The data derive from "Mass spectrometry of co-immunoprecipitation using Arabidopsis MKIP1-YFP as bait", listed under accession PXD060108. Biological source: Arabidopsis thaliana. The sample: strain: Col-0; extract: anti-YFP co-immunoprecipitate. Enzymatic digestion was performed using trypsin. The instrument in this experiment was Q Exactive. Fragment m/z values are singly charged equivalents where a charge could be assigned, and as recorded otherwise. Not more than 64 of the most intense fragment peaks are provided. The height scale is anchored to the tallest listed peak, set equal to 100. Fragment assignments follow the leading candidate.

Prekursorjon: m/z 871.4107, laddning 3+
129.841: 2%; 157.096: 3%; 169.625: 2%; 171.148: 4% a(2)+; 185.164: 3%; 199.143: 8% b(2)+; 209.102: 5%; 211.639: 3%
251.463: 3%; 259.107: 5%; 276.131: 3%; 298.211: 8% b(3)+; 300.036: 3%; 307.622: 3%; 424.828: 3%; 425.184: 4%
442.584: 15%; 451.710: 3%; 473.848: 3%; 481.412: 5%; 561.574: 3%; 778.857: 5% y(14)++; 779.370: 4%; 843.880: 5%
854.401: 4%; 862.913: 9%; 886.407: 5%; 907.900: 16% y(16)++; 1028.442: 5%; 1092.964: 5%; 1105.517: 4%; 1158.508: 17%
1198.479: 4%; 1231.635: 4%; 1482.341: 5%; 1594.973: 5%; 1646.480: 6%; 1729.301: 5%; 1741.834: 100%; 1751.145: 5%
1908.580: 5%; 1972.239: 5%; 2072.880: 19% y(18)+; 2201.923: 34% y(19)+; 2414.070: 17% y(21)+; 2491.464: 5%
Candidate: VVVIEEEEEEDDESSEHGAIVLR, probable
Modified residues: none; Intensity explained: 28%; Cleavages seen: 6 of 22; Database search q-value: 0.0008; Precursor neutral mass: 2611.210 Da; Order not fixed by the main ion series: E10-R23